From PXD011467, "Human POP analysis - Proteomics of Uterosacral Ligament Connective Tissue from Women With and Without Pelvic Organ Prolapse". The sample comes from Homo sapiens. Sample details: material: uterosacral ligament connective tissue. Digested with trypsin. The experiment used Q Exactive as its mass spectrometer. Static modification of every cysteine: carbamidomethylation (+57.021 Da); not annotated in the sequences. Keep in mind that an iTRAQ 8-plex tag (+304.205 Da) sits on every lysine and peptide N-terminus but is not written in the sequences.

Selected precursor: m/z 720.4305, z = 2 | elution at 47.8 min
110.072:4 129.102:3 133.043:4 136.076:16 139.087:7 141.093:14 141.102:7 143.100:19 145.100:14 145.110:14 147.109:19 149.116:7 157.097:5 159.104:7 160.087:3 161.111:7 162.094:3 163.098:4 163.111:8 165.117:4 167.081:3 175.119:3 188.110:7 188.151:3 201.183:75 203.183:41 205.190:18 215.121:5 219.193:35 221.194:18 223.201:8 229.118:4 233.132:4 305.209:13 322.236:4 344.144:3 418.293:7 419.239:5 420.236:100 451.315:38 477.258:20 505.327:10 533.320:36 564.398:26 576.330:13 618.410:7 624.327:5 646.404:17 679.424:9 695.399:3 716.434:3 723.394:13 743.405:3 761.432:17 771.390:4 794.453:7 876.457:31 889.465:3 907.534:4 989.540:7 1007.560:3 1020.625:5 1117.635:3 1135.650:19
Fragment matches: 451.315 = y1+; 564.398 = y2+; 679.424 = y3+; 794.453 = y4+; 907.534 = y5+; 1020.625 = y6+; 420.236 = b1+; 533.320 = b2+; 646.404 = b3+; 761.432 = b4+; 876.457 = b5+; 989.540 = b6+; 505.327 = a2+; 618.410 = a3+; 344.144 = IDD internal; 305.209 = cleaved tag
Shortlist:
#1 DLIDDLK (prob. 50%)
#2 DLLDDLK (prob. 50%)
The I/L forms fit the peaks equally well.
Observed mass: 1438.846 Da